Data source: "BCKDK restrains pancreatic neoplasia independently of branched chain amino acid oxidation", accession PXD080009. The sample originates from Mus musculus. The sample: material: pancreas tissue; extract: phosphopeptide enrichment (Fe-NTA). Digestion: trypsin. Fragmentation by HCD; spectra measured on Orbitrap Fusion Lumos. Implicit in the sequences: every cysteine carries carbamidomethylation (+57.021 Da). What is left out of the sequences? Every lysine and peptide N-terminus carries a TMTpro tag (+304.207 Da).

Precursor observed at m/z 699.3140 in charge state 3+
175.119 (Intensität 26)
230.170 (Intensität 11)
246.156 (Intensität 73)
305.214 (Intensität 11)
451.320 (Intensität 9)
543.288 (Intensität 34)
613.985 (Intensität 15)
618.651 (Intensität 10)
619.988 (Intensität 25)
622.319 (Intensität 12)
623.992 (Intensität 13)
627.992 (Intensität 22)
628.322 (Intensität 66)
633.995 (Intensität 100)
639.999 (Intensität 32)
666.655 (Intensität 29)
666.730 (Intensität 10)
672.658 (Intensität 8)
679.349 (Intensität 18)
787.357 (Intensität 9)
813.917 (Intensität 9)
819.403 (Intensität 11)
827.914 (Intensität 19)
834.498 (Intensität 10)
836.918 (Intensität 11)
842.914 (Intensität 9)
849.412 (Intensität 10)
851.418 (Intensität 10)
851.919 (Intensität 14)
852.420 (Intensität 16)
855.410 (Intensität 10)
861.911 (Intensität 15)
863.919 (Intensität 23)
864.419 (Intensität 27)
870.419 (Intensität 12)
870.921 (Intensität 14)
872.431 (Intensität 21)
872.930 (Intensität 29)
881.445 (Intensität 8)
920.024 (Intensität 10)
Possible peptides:
1. GWRPSS[Phospho]REDS[Phospho]VEAR (low, 50%)
2. GWRPS[Phospho]SREDS[Phospho]VEAR (low, 40%)
Positional isomers that this scan does not fully resolve.
From protein: Chromogranin-A (Chga, P26339)
Protein positions: 405-418
Measured neutral mass: 2094.920 Da
Labelled peaks under the best match: 246.156 y2; 543.288 y5-H3PO4; 666.655 p-H3PO4^3; 175.119 y1; 679.349 b9-H3PO4^2; 305.214 tag ion; 787.357 y7-H3PO4